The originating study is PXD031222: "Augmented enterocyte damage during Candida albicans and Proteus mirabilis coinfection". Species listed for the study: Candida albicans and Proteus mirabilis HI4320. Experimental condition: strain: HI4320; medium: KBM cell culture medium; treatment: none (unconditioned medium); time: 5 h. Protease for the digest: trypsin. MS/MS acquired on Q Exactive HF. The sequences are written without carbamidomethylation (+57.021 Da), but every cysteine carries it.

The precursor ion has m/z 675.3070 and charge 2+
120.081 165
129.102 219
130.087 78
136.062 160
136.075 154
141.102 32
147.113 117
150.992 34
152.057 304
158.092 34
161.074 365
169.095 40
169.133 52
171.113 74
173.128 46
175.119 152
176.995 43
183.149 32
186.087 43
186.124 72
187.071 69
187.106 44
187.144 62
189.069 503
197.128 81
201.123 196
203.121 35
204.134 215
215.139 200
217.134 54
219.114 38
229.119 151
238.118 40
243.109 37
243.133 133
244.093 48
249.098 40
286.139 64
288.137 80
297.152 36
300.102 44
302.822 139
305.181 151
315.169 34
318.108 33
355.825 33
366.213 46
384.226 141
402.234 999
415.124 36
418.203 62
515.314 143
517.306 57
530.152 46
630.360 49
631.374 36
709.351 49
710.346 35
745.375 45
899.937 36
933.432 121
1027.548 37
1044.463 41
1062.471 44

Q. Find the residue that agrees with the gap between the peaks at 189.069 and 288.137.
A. Observed 99.068, residue mass 99.068, matched to valine (V).

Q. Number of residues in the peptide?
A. Length: 13 residues.

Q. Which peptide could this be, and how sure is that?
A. GMVEGMDDLPTGK
Confidence: 0.99

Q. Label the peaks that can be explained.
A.
| m/z | ion |
|---|---|
| 129.102 | y1-H2O |
| 130.087 | y1-NH3 |
| 147.113 | y1 |
| 161.074 | a2 |
| 186.124 | y2-H2O |
| 187.071 | internal EG |
| 187.106 | y2-NH3 |
| 189.069 | b2 |
| 201.123 | internal VE-CO |
| 204.134 | y2 |
| 229.119 | internal VE |
| 286.139 | internal VEG |
| 288.137 | b3 |
| 305.181 | y3 |
| 384.226 | y4-H2O |
| 402.234 | y4 |
| 515.314 | y5 |
| 745.375 | y7 |
| 933.432 | y9 |
| 1044.463 | y10-H2O |
| 1062.471 | y10 |

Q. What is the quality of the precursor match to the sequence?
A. The m/z should be 675.3074 in theory, so the error is -0.6 ppm.

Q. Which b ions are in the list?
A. b2 and b3.

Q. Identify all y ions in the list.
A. y1, y2, y3, y4, y5, y7, y9 and y10.